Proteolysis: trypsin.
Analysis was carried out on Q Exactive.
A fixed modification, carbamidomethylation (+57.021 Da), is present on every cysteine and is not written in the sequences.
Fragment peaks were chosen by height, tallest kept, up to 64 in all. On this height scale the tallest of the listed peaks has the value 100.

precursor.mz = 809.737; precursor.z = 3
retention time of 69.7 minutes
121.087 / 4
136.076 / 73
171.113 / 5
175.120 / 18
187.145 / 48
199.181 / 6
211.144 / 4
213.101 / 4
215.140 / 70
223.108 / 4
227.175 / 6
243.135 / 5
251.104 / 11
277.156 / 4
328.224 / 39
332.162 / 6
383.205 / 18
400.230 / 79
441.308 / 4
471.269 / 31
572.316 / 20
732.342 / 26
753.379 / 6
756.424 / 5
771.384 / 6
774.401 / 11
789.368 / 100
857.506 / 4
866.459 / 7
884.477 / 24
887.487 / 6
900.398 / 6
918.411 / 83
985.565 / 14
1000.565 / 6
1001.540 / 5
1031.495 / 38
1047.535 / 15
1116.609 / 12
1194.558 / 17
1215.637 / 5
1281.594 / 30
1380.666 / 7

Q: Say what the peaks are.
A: 175.12 is y1 +R; 400.23 is y3 +PQ; 471.27 is y4 +A; 572.32 is y5 +T; 732.34 is y6 +C; 789.37 is y7 +G; 918.41 is y8 +E; 1031.50 is y9 +L; 1194.56 is y10 +Y; 1281.59 is y11 +S; 1380.67 is y12 +V; 215.14 is b2 +TL; 328.22 is b3 +I; 441.31 is b4 +I; 756.42 is b7 +ADE; 884.48 is b9 +GA; 1047.54 is b10 +Y; 383.21 is y3-NH3; 900.40 is y8-H2O; 866.46 is b9-H2O; 1215.64 is b12-H2O; 187.15 is a2; 199.18 is int. LI-CO; 223.11 is int. SY-CO; 227.18 is int. LI; 243.14 is int. LE; 251.10 is int. SY; 277.16 is int. YL; 136.08 is imm(Y)

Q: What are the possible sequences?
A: TLIIADEGAYVSYLEGCTAPQR - high, 99%

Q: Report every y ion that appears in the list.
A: y1, y3, y4, y5, y6, y7, y8, y9, y10, y11 and y12.

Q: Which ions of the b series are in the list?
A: b2, b3, b4, b7, b9 and b10.